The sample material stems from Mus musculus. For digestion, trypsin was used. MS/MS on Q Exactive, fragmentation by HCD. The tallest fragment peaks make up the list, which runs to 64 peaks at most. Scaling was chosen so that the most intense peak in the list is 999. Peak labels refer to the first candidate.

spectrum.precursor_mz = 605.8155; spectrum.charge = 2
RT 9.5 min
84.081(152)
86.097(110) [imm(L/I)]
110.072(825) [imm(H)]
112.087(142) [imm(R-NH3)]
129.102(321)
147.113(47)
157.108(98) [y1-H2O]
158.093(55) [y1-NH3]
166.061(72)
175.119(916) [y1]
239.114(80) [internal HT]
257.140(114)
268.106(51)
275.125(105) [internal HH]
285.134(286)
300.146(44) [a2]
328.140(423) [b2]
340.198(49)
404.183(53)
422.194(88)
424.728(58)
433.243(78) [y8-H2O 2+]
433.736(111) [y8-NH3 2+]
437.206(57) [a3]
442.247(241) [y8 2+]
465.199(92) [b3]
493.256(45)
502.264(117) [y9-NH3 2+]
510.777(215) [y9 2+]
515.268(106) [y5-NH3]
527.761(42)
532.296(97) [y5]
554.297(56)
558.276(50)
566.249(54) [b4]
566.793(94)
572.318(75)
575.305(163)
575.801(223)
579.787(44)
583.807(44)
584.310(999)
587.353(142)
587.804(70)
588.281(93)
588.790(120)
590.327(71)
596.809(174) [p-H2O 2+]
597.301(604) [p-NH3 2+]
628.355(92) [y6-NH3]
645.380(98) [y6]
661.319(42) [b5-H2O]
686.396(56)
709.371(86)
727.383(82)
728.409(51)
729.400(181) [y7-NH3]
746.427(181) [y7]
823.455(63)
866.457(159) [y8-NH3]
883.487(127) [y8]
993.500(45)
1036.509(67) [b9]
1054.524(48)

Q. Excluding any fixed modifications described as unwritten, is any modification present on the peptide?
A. Yes - carbamylation on the N-terminus.

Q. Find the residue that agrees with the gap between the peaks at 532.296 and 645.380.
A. Spacing 113.084 -> leucine or isoleucine (L/I), residue mass 113.084.

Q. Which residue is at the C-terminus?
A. That is arginine (R).

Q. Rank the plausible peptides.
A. [+43.0058]-FHHTIGGSRR - 90%

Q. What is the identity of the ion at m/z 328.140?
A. m/z 328.140 corresponds to b2, i.e. the first 2 residues (FH), charge 1+.

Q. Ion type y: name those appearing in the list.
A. y1, y5, y6, y7, y8 and y9.

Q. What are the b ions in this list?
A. b2, b3, b4 and b9.

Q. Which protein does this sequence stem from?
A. Large ribosomal subunit protein eL15 (Rpl15, Q9CZM2), residues 180 to 189.